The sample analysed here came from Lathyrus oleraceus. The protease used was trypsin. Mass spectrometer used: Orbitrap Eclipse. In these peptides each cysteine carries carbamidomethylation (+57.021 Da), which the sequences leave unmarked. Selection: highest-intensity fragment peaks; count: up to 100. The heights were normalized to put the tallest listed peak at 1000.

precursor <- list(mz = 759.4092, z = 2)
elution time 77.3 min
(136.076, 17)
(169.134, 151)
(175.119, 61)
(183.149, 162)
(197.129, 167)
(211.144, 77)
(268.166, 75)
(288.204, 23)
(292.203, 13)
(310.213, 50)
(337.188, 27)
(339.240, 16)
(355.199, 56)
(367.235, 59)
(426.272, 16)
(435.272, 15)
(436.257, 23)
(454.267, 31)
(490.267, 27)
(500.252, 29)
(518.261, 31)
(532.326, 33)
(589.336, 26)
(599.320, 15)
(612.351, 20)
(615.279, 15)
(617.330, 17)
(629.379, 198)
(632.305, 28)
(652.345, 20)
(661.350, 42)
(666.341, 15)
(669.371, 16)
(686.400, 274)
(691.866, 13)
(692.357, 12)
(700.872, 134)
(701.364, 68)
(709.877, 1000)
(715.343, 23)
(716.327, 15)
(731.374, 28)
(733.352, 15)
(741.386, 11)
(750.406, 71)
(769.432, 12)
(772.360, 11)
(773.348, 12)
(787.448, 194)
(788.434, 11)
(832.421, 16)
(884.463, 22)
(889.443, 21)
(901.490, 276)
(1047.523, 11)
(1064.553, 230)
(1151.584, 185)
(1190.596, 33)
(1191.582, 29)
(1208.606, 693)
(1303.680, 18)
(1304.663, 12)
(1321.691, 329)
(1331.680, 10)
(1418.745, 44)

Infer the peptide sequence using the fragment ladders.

The precursor ion at m/z 759.4092 carries charge 2+, so its neutral mass is 1516.804 Da.

y series, C-terminal end first, starting from the mass of water plus a proton (19.018):
y1 175.119: +156.101 = R
y2 288.204: +113.085 = L/I
y3 435.272: +147.068 = F
y4 532.326: +97.054 = P
y5 629.379: +97.053 = P
y6 686.400: +57.021 = G
y7 787.448: +101.048 = T
y8 901.490: +114.042 = N
y9 1064.553: +163.063 = Y
y10 1151.584: +87.031 = S
y11 1208.606: +57.022 = G
y12 1321.691: +113.085 = L/I
y13 1418.745: +97.054 = P
From: last y ion; to: whole peptide (MH+); difference: 99.07 = V

We read the b series from the N-terminus, starting from a proton (1.007):
b2 197.129: +196.122 = a gap that may be P + V (this step gives no order)
b3 310.213: +113.084 = L/I
b4 367.235: +57.022 = G
b5 454.267: +87.032 = S
b6 617.330: +163.063 = Y
b7 731.374: +114.044 = N
b8 832.421: +101.047 = T
b9 889.443: +57.022 = G

Peptide: VPLGSYNTGPPFLR | calculated mass: 1516.804 Da. The steps do not tell L from I, so the letters chosen there are not shown by the ladders.

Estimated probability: 99%
Fragment assignments: 136.076 imm Y, 169.134 a2, 175.119 y1, 183.149 PL-CO internal, 197.129 b2, 211.144 PL internal, 268.166 PLG internal, 288.204 y2, 292.203 b3-H2O, 310.213 b3, 339.240 a4, 355.199 PLGS internal, 367.235 b4, 426.272 a5, 435.272 y3, 436.257 b5-H2O, 454.267 b5, 518.261 PLGSY internal, 532.326 y4, 589.336 a6, 599.320 b6-H2O, 612.351 y5-NH3, 617.330 b6, 629.379 y5, 632.305 PLGSYN internal, 652.345 y12-H2O 2+, 661.350 y12 2+, 669.371 y6-NH3, 686.400 y6, 700.872 y13-H2O 2+, 701.364 y13-NH3 2+, 709.877 y13 2+, 731.374 b7, 750.406 precursor-H2O 2+, 769.432 y7-H2O, 787.448 y7, 832.421 b8, 884.463 y8-NH3, 889.443 b9, 901.490 y8, 1047.523 y9-NH3, 1064.553 y9, 1151.584 y10, 1190.596 y11-H2O, 1191.582 y11-NH3, 1208.606 y11, 1303.680 y12-H2O, 1304.663 y12-NH3, 1321.691 y12, 1418.745 y13